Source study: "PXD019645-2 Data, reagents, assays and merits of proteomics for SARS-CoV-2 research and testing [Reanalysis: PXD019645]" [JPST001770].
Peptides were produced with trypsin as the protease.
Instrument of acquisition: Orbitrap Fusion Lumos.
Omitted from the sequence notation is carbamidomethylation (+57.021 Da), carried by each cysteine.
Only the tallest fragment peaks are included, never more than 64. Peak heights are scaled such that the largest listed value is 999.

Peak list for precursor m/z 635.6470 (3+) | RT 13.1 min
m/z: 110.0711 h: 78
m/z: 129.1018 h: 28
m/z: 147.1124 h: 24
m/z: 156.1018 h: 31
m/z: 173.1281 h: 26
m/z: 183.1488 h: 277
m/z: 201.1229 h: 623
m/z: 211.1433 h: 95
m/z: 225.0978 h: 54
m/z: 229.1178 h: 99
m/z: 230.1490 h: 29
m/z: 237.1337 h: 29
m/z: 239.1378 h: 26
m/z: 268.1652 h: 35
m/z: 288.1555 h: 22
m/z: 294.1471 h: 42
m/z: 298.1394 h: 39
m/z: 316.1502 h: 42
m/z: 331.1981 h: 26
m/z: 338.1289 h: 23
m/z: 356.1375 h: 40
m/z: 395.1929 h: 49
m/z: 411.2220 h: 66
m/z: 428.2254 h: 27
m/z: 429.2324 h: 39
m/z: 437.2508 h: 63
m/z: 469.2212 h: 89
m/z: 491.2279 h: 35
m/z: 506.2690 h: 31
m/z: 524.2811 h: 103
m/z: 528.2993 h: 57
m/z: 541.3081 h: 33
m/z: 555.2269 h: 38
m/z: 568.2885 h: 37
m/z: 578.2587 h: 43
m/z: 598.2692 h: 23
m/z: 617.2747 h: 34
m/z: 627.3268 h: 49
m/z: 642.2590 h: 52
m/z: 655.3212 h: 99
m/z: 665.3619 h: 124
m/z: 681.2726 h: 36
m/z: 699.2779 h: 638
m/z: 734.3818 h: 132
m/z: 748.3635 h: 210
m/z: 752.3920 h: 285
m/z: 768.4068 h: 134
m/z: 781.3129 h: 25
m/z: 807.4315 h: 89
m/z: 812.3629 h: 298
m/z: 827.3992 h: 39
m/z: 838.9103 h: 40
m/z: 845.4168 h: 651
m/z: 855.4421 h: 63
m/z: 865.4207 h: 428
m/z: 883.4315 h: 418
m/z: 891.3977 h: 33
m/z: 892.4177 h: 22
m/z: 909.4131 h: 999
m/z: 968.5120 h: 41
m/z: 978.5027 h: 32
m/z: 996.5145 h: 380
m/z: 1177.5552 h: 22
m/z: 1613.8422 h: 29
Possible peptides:
- DISLVHSMIPLGSCTM[+15.9949]K 0.99
Molecular formula: C80H137N21O26S3 | Theoretical neutral mass: 1903.9206 Da | Matched intensity: 88% | Bond coverage: 15 of 16 | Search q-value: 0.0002 | Measured neutral mass: 1903.919 Da | Order not shown by the fragments: D1-I2
Ion assignments: 110.0711 immonium H; 129.1018 y1-18; 147.1124 y1; 183.1488 int IP-28; 201.1229 a2; 211.1433 int IP; 225.0978 int HS; 229.1178 b2; 230.1490 y2-64; 237.1337 int VH; 268.1652 int PLG; 288.1555 a3; 294.1471 y2; 298.1394 b3-18; 316.1502 b3; 331.1981 y3-64; 338.1289 int HSM-18; 356.1375 int HSM; 395.1929 y3; 411.2220 b4-18; 429.2324 b4; 437.2508 int SLVH; 469.2212 int HSMI; 491.2279 y4-64; 528.2993 b5; 555.2269 y4; 578.2587 y5-64; 642.2590 y5; 665.3619 b6; 681.2726 y6-18; 699.2779 y6; 734.3818 b7-18; 748.3635 y7-64; 752.3920 b7; 812.3629 y7; 838.9103 y15^2+; 845.4168 y8-64; 855.4421 a8; 865.4207 b8-18; 883.4315 b8; 891.3977 y8-18; 909.4131 y8; 978.5027 b9-18; 996.5145 b9